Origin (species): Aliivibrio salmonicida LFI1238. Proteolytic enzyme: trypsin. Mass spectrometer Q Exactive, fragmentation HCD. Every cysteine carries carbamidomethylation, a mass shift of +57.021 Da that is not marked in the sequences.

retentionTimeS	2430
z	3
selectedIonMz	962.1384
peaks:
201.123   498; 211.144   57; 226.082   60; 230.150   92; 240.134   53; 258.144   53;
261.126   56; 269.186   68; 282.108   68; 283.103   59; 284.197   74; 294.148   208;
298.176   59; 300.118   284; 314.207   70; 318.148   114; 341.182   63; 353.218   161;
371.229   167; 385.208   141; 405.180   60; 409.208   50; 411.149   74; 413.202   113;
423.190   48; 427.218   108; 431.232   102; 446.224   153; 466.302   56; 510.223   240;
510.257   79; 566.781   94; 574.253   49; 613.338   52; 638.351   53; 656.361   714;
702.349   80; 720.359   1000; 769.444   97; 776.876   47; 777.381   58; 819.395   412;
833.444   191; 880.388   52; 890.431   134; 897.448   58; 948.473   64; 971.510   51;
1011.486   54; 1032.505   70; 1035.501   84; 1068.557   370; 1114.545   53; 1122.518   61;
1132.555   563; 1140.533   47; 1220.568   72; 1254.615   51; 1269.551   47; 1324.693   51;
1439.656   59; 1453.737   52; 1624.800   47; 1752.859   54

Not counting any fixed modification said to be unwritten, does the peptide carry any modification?
Yes, the following: oxidation on M6 and oxidation on M25.

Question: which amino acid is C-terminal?
Lysine (K).

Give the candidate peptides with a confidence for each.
{"SIIGLM(+15.99)IESHLNEGNQPSDIPLSEM(+15.99)K": "99%"}

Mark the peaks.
[(201.123, "b2"), (211.144, "IP internal"), (230.150, "y2-64"), (261.126, "LM(+15.99) internal"), (282.108, "PSD-18 internal"), (284.197, "IIG internal"), (294.148, "y2"), (298.176, "PLS internal"), (300.118, "PSD internal"), (314.207, "b3"), (318.148, "GLM(+15.99) internal"), (353.218, "b4-18"), (371.229, "b4"), (405.180, "y3-18"), (413.202, "PSDI internal"), (423.190, "y3"), (427.218, "PLSE internal"), (431.232, "IGLM(+15.99) internal"), (446.224, "y4-64"), (466.302, "b5-18"), (510.223, "y4"), (510.257, "PSDIP internal"), (566.781, "y10^2"), (574.253, "PLSEM(+15.99) internal"), (613.338, "b6-18"), (656.361, "y6-64"), (702.349, "y6-18"), (720.359, "y6"), (769.444, "y7-64"), (833.444, "y7"), (948.473, "y8"), (971.510, "y9-64"), (1035.501, "y9"), (1068.557, "y10-64"), (1114.545, "y10-18"), (1132.555, "y10"), (1324.693, "b12"), (1453.737, "b13"), (1624.800, "b15"), (1752.859, "b16")]

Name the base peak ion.
m/z 720.359 represents y6, namely the last 6 residues (PLSEMK), charge 1+.

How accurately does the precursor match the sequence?
The calculated m/z comes out at 962.1404, for an error of -2.1 ppm.

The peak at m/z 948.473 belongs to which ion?
At m/z 948.473: y8, corresponding to the last 8 residues (DIPLSEMK), charge 1+.

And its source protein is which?
Phospho-2-dehydro-3-deoxyheptonate aldolase (aroF, B6EGC3), residues 296 to 321.